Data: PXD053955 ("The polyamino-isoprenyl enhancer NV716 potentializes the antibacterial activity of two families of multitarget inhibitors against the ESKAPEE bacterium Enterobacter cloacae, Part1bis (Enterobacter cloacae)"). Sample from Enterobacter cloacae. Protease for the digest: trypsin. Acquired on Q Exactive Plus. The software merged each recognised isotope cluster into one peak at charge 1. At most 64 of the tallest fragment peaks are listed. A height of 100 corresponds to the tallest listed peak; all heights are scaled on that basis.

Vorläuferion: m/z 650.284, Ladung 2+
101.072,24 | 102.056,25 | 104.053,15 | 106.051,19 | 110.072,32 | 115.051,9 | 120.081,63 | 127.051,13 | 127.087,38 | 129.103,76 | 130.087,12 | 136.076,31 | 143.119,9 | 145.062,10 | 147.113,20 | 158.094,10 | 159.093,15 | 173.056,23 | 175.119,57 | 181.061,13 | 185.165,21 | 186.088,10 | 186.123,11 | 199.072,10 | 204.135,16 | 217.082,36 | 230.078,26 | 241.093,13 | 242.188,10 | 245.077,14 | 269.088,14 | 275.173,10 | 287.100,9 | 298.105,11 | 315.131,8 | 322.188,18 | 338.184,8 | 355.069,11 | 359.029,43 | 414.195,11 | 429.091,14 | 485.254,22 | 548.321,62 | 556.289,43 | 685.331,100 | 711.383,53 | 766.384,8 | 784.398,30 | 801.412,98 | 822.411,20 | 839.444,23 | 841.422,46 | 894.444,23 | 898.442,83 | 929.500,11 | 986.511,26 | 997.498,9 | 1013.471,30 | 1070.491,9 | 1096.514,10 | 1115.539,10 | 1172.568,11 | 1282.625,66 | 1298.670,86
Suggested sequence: GDGGDGGVEAYFR, probability 99%
Mods: none
Molecular formula: C55H78N16O21
Theoretical neutral mass: 1298.5527 Da
Cleavages seen: 11 of 12
Protein match: ATP-binding protein (HWQ14_16315, A0A7H8UGQ3)
Residues: 44-56
Neutral mass: 1298.553 Da
Peak assignments:
y1 +R	175.12
y2 +F	322.19
y3 +Y	485.25
y4 +A	556.29
y5 +E	685.33
y6 +V	784.40
y7 +G	841.42
y8 +G	898.44
y9 +D	1013.47
y10 +G	1070.49
b2 +GD	173.06
b3 +G	230.08
b4 +G	287.10
y1-NH3	158.09
y6-H2O	766.38
b4-H2O	269.09
a2	145.06
imm. E	102.06
imm. F	120.08
imm. Y	136.08